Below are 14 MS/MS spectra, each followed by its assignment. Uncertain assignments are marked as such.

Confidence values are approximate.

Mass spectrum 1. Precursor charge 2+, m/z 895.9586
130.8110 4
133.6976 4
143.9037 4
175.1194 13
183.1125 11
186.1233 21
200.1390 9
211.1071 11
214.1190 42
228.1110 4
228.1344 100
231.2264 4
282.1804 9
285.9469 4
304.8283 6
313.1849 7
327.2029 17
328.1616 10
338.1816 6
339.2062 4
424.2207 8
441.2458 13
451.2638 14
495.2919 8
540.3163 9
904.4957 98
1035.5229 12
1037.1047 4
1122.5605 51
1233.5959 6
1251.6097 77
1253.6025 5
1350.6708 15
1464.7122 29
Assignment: LNVNVESMPLQDLYR (99%)
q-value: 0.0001
Species: Bacillus subtilis
Ions assigned: y1 +R (175.1194); y2 +Y (338.1816); y3 +L (451.2638); y7 (904.4957); y8 +M (1035.5229); y9 +S (1122.5605); y10 +E (1251.6097); y11 +V (1350.6708); y12 +N (1464.7122); b2 +LN (228.1344); b3 +V (327.2029); b4 +N (441.2458); b5 +V (540.3163); y10-H2O (1233.5959); b2-NH3 (211.1071); b4-NH3 (424.2207); a2 (200.1390); internal-NV-CO (186.1233); internal-NV (214.1190); internal-VNV (313.1849); internal-NVN (328.1616)

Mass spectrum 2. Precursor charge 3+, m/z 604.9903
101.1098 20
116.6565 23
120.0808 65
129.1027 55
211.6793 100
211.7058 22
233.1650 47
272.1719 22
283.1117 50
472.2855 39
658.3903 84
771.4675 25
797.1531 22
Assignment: M[Oxidation]YDFLDKLISVSLPR (90%)
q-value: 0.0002
Species: Bacillus subtilis
Ions assigned: y2 +PR (272.1719); y4 +SL (472.2855); y6 +SV (658.3903); y7 +I (771.4675); a2 (283.1117); Imm-F (120.0808)

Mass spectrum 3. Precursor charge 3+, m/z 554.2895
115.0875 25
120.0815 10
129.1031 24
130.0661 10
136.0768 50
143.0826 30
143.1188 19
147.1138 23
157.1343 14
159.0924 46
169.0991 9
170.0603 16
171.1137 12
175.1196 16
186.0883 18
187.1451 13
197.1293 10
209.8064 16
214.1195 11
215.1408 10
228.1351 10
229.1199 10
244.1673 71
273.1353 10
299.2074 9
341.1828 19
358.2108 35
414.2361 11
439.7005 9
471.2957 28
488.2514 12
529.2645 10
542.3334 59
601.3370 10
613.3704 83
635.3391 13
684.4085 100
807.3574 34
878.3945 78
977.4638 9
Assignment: DGKIDYDAVAAAINPK (99%)
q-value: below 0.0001
Species: Bacillus subtilis
Ions assigned: y1 +K (147.1138); y2 +P (244.1673); y3 +N (358.2108); y4 +I (471.2957); y5 +A (542.3334); y6 +A (613.3704); y7 +A (684.4085); b4 (414.2361); b5 +D (529.2645); b7 +YD (807.3574); b8 +A (878.3945); b8 2+ (439.7005); b9 +V (977.4638); y1-H2O (129.1031); y3-NH3 (341.1828); internal-AA-CO (115.0875); internal-AA (143.0826); internal-AV-CO (143.1188); internal-AV (171.1137); internal-AAA (214.1195); internal-IN (228.1351); internal-ID (229.1199); internal-GKI (299.2074); Imm-Y (136.0768)

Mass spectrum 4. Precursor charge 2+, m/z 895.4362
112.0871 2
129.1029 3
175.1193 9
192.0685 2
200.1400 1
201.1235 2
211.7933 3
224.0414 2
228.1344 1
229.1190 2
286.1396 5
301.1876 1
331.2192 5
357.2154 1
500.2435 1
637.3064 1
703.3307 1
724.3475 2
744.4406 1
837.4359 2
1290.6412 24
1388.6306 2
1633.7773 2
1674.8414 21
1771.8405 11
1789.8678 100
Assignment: DLGVDYC[+71.0371]VIGHSERR (90%)
Species: Bacillus subtilis
Ions assigned: y1 +R (175.1193); y2 +R (331.2192); y10 (1290.6412); y11 2+ +D (703.3307); y14 +LGV (1674.8414); b2 +DL (229.1190); b3 +G (286.1396); y6-NH3 (724.3475); y7-NH3 (837.4359); y10-NH3 2+ (637.3064); y11-NH3 (1388.6306); a2 (201.1235); p (1789.8678); Imm-R-NH3 (112.0871)

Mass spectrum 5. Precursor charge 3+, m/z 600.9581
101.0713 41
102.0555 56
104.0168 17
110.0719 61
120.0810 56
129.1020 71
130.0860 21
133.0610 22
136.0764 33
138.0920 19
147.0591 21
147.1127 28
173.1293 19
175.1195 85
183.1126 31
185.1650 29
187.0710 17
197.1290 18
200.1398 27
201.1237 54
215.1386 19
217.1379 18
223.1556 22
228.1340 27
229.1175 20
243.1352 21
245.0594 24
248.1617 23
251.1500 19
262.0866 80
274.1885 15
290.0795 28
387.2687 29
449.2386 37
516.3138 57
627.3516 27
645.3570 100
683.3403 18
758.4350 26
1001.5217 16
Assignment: DC[+71.0371]LM[+15.9949]HIDQLEELVR (90%)
Species: Bacillus subtilis
Ions assigned: y1 +R (175.1195); y2 +V (274.1885); y3 +L (387.2687); y4 +E (516.3138); y5 +E (645.3570); y6 +L (758.4350); y8 +DQ (1001.5217); b2 +DC[+71.0371] (290.0795); y5-H2O (627.3516); a2 (262.0866); Imm-Q (101.0713); Imm-E (102.0555); Imm-H (110.0719)

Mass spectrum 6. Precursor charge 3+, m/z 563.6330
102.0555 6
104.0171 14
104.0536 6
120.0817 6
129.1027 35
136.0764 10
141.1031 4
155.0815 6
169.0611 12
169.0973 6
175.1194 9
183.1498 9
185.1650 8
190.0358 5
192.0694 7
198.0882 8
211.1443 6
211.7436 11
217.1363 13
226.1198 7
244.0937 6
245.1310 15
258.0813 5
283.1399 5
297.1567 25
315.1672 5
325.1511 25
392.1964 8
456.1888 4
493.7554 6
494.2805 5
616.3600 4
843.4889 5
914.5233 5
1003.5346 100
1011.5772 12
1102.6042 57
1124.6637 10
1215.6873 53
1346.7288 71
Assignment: EGGVMIVPLSPDRYR (99%)
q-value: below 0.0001
Species: Bacillus subtilis
Ions assigned: y1 +R (175.1194); y3 +RY (494.2805); y8 (1003.5346); y9 +V (1102.6042); y10 +I (1215.6873); y11 +M (1346.7288); b3 +EGG (244.0937); y8-NH3 2+ (493.7554); b2-H2O (169.0611); b4-H2O (325.1511); b5-H2O (456.1888); a1 (102.0555); internal-PL-CO (183.1498); internal-PL (211.1443); internal-MI-CO (217.1363); internal-MI (245.1310); Imm-M (104.0536); Imm-Y (136.0764)

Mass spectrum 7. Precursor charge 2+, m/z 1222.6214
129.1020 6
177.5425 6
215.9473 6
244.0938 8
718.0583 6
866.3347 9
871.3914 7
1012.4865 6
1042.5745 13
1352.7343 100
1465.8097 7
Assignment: AMQDAGYEIIPVNPTIDEALGVK (60%)
Ions assigned: y10 (1042.5745); y13 +PVN (1352.7343); y14 +I (1465.8097); b8 (866.3347); y1-H2O (129.1020); internal-QD (244.0938)

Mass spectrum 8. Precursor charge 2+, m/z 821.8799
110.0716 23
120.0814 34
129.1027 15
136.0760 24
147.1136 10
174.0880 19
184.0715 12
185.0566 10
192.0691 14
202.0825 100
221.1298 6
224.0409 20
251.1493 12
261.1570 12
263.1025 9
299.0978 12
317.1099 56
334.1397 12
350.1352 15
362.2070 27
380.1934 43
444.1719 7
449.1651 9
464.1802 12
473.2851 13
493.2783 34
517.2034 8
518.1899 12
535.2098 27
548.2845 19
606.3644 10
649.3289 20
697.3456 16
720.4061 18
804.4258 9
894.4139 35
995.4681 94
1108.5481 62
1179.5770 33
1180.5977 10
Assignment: NSDFAITAC[+71.0371]TWTNK (90%)
Species: Bacillus subtilis
Ions assigned: y1 +K (147.1136); y2 +N (261.1570); y3 +T (362.2070); y4 +W (548.2845); y5 +T (649.3289); y7 +AC[+71.0371] (894.4139); y8 +T (995.4681); y9 +I (1108.5481); y10 +A (1179.5770); b2 +NS (202.0825); b3 +D (317.1099); b4 +F (464.1802); b5 +A (535.2098); y1-H2O (129.1027); b2-H2O (184.0715); b2-NH3 (185.0566); b3-H2O (299.0978); b5-H2O (517.2034); b5-NH3 (518.1899); a2 (174.0880); internal-DF (263.1025); internal-DFA (334.1397); internal-SDF (350.1352); Imm-F (120.0814)

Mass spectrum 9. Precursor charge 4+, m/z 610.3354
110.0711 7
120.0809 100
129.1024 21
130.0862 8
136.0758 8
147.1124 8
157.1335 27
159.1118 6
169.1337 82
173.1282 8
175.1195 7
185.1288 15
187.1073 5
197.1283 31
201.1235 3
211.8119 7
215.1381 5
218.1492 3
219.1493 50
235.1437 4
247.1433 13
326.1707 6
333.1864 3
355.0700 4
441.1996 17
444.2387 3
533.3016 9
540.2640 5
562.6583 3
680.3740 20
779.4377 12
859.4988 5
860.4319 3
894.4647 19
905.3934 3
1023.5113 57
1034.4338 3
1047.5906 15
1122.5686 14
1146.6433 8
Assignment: FVSDKLSTLDSVVSTTTHFILK (60%)
Ions assigned: y1 +K (147.1124); y7 (859.4988); y9 +ST (1047.5906); y10 +V (1146.6433); b2 +FV (247.1433); y1-H2O (129.1024); y1-NH3 (130.0862); a2 (219.1493); Imm-H (110.0711); Imm-F (120.0809)

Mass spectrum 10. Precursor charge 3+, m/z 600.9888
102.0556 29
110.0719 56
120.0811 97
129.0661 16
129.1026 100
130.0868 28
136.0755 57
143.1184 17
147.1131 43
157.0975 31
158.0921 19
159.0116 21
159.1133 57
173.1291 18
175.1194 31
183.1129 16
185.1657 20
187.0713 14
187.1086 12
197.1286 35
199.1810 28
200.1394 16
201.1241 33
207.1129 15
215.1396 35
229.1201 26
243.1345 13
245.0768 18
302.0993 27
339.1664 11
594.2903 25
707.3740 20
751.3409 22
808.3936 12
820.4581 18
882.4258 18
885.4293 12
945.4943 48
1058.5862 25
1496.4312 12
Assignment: HQTDLSSLVILMTGGTK (90%)
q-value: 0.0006
Species: Bacillus subtilis
Ions assigned: y1 +K (147.1131); y6 (594.2903); y7 +L (707.3740); y8 +I (820.4581); b8 (882.4258); y1-H2O (129.1026); y1-NH3 (130.0868); b7-H2O (751.3409); Imm-H (110.0719)

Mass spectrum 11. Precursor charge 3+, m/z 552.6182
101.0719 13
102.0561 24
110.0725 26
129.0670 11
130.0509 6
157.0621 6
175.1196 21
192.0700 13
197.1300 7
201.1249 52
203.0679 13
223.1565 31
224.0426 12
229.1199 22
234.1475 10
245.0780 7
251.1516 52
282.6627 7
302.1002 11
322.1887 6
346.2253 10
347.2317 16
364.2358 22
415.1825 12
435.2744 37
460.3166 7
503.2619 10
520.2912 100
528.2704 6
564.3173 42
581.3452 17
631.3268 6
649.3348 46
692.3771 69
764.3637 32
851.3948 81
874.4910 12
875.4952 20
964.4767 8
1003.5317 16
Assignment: HIIAEQISDEPTFR (99%)
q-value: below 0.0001
Species: Bacillus subtilis
Ions assigned: y1 +R (175.1196); y2 +F (322.1887); y4 +PT (520.2912); y5 +E (649.3348); y6 +D (764.3637); y7 +S (851.3948); y8 +I (964.4767); b2 +HI (251.1516); b3 +I (364.2358); b4 +A (435.2744); b5 +E (564.3173); b5 2+ (282.6627); b6 +Q (692.3771); y4-NH3 (503.2619); y5-H2O (631.3268); b3-H2O (346.2253); b8-H2O (874.4910); a2 (223.1565); internal-IS (201.1249); internal-SD (203.0679); internal-DE (245.0780); Imm-Q (101.0719); Imm-E (102.0561); Imm-H (110.0725)

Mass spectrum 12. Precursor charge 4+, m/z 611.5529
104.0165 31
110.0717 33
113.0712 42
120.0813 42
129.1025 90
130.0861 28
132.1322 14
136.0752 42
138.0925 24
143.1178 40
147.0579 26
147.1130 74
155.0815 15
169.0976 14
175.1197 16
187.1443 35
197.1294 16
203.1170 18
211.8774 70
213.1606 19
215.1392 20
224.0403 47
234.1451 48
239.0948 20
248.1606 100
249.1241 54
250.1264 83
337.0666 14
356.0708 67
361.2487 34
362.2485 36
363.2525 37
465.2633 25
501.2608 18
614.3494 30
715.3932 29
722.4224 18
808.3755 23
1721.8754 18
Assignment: MRVNITLAC[+71.0371]TEC[+71.0371]GERNYISK (90%)
Species: Bacillus subtilis
Ions assigned: y1 +K (147.1130); y2 +S (234.1451); b4 (501.2608); b5 +I (614.3494); b6 +T (715.3932); y1-H2O (129.1025); y1-NH3 (130.0861); Imm-Y (136.0752)

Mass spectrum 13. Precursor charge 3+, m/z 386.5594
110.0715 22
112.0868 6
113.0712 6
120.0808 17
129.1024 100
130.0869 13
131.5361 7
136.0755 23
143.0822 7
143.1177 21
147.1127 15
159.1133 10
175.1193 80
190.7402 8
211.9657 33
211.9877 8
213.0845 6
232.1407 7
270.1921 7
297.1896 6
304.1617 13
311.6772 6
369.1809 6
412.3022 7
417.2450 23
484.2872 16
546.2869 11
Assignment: RLVDKELER (99%)
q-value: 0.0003
Species: Bacillus subtilis
Ions assigned: y1 +R (175.1193); y2 +E (304.1617); y3 +L (417.2450); y4 +E (546.2869); b2 +RL (270.1921); b4 +VD (484.2872); Imm-R-NH3 (112.0868)

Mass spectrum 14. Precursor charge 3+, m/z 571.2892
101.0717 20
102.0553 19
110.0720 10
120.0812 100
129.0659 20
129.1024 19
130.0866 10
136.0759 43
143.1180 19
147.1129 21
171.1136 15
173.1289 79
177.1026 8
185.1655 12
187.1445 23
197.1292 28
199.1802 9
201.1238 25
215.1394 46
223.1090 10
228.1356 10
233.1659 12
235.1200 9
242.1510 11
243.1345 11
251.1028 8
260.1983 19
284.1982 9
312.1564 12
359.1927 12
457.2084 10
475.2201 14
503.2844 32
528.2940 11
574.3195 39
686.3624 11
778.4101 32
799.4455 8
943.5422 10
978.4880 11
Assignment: EISYIQAEGFAGGELK (90%)
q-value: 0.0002
Species: Bacillus subtilis
Ions assigned: y1 +K (147.1129); y2 +L (260.1983); y5 +GGE (503.2844); y6 +A (574.3195); y8 +GF (778.4101); y10 +AE (978.4880); b2 +EI (243.1345); y1-H2O (129.1024); y1-NH3 (130.0866); b3-H2O (312.1564); b4-H2O (475.2201); a1 (102.0553); a2 (215.1394); internal-AG (129.0659); internal-IS-CO (173.1289); internal-IS (201.1238); internal-SY-CO (223.1090); internal-IQ (242.1510); internal-SY (251.1028); Imm-Q (101.0717); Imm-F (120.0812); Imm-Y (136.0759)

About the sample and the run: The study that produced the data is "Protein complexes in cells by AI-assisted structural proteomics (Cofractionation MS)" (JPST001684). Material from Bacillus subtilis subsp. subtilis str. 168 was analysed. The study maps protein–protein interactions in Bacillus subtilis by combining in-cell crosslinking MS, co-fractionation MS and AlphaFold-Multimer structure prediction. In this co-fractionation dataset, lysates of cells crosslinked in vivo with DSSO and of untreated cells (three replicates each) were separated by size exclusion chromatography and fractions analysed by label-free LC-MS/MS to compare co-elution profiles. Proteolysis was carried out with trypsin. Mass spectrometer: Q Exactive.